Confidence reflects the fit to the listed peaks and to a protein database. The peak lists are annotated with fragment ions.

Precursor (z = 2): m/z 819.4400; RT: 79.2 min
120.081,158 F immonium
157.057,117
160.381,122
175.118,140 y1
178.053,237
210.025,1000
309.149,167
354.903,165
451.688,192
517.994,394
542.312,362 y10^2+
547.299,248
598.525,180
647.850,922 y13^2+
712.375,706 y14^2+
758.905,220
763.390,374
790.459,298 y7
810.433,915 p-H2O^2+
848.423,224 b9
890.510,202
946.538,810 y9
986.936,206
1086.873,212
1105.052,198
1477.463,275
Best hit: LTEGGPHGVINFAVAR (high, 90%)
Mods: none
Theoretical neutral mass: 1636.8685 Da
Error: -1.9 ppm
Matched intensity: 50%
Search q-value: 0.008
Neutral mass: 1636.865 Da
Order taken from the database: L1-T2, G4-P6, G8-V9, I10-A15

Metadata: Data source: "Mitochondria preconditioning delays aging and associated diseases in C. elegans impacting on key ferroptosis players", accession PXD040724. Sample source (organism): Caenorhabditis elegans. Experimental condition: material: whole worms; extract: tryptic digest of worm lysate. Digestion protease: trypsin. What were the spectra measured on? Q Exactive.